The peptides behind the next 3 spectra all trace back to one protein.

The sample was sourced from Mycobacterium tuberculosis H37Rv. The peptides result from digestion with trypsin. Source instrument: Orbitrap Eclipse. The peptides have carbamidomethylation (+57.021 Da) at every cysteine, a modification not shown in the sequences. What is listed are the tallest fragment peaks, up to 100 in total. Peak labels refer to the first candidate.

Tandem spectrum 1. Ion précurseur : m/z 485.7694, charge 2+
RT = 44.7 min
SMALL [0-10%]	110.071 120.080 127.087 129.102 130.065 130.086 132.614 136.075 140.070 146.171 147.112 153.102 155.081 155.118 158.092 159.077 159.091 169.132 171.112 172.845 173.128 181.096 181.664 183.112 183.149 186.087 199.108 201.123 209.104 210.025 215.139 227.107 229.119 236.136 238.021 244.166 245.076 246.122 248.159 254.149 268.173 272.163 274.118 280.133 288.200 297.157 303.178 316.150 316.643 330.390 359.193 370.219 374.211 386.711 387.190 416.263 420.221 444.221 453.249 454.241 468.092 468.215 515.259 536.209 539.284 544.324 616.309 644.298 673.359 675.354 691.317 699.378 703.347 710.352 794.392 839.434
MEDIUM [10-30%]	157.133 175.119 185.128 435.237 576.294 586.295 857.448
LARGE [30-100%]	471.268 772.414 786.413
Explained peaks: {"y1": 175.119, "y2": 303.178, "y3": 374.211, "y4": 471.268, "y4^2": 236.136, "y5": 586.295, "y6": 699.378, "y7": 786.413, "y8": 857.448, "b2": 185.128, "b3": 272.163, "y1-NH3": 158.092, "y4-NH3": 454.241, "y8-H2O": 839.434, "y8-H2O^2": 420.221, "b3-H2O": 254.149, "a2": 157.133, "a3": 244.166, "int(AS)": 159.077, "int(SL-CO)": 173.128, "int(SL-H2O)": 183.112, "int(SL)": 201.123, "int(LD)": 229.119, "int(PAQ)": 297.157, "int(SLD)": 316.150, "int(ASLD)": 387.190}
Ranking:
1. IASLDPAQR (confidence 99%)

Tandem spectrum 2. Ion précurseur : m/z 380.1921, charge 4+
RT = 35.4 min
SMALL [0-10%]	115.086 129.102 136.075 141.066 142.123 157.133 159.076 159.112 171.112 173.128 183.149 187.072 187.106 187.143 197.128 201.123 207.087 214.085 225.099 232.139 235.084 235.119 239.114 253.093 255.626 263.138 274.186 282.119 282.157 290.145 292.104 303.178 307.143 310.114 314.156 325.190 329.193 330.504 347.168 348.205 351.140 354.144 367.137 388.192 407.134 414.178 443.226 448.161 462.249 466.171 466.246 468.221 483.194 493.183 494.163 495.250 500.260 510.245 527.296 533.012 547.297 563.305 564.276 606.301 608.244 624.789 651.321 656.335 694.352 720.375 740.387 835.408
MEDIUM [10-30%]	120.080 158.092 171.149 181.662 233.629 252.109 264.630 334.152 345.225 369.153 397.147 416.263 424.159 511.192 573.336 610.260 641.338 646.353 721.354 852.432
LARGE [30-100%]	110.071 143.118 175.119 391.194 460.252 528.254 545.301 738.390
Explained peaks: {"y1": 175.119, "y2": 290.145, "y3": 391.194, "y4": 528.254, "y4^2": 264.630, "y5": 641.338, "y6": 738.390, "y7": 852.432, "y8^2": 495.250, "y8^3": 330.504, "y11^2": 624.789, "b2": 171.112, "b11^2": 564.276, "y1-NH3": 158.092, "y4-H2O": 510.245, "y4-H2O^2": 255.626, "y6-H2O": 720.375, "y6-NH3": 721.354, "y7-NH3": 835.408, "b12-NH3^2": 606.301, "a2": 143.118, "int(VS-CO)": 159.112, "int(VS)": 187.106, "int(DH-CO)": 225.099, "int(HT)": 239.114, "int(HN)": 252.109, "int(DH)": 253.093, "int(GDH)": 310.114, "int(NPI)": 325.190, "int(PIH)": 348.205, "int(HTD)": 354.144, "int(DHN)": 367.137, "int(SGDH)": 397.147, "int(GDHN)": 424.159, "int(HNPI)": 462.249, "Imm-H": 110.071}
Ranking:
1. AVVSGDHNPIHTDR (confidence 99%)

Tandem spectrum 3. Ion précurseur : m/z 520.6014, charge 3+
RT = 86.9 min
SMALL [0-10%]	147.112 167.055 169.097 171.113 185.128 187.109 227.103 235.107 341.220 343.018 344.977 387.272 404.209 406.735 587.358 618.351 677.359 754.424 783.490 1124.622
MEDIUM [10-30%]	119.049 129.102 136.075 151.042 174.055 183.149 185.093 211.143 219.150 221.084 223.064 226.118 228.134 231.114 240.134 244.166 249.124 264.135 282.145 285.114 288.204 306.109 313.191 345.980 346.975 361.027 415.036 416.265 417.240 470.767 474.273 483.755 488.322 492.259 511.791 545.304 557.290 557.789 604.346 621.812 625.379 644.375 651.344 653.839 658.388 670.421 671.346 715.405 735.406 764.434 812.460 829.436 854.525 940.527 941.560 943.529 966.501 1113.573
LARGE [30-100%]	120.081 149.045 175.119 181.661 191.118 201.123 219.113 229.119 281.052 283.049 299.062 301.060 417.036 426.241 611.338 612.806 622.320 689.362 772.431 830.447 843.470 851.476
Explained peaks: {"y1": 175.119, "y2": 288.204, "y3": 387.272, "y4": 488.322, "y5": 625.379, "y5^2": 313.191, "y6": 754.424, "y7": 851.476, "y7^2": 426.241, "y8": 966.501, "y8^2": 483.755, "y9": 1113.573, "y9^2": 557.290, "y10^2": 621.812, "y11^2": 671.346, "b2": 219.113, "y7-H2O^2": 417.240, "y10-H2O^2": 612.806, "a2": 191.118, "int(PEHTVI)": 677.359, "Imm-F": 120.081, "y9^2 M+1": 557.789}
Ranking:
1. AFVEFDPEHTVIR (confidence 99%)

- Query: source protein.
  Probable fatty acid synthase Fas (Fatty acid synthetase) (fas, P95029).